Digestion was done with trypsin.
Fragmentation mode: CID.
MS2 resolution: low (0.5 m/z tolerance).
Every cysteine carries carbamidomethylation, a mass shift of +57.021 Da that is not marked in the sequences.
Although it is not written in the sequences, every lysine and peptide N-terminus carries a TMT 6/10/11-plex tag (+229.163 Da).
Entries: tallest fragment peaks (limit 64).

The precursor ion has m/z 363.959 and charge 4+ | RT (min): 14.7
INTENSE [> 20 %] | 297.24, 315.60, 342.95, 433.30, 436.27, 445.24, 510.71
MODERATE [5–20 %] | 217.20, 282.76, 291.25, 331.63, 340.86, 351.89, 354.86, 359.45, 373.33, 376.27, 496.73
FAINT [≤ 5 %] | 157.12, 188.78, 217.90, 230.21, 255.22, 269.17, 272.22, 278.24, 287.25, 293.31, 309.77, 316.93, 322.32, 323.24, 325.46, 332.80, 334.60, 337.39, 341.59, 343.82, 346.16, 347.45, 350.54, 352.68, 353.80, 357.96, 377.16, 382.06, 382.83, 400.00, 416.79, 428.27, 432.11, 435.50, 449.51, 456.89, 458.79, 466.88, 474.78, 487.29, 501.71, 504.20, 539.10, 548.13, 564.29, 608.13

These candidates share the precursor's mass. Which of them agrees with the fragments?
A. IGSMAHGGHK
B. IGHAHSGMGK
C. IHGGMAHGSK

B, namely IGHAHSGMGK.

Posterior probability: 99%
Peak annotations: 217.20 y2^2 | 282.76 y3^2 or y6^3 | 297.24 b7^3 | 340.86 b8^3 | 342.95 b1 | 351.89 y8^3 | 354.86 y5^2 | 359.45 p-18^4 | 373.33 b5^2 | 376.27 y1 | 377.16 y1 M+1 | 416.79 b6^2 | 433.30 y2 | 436.27 b7-18^2 | 445.24 b7^2 | 458.79 y7^2 | 510.71 b8^2 | 564.29 y3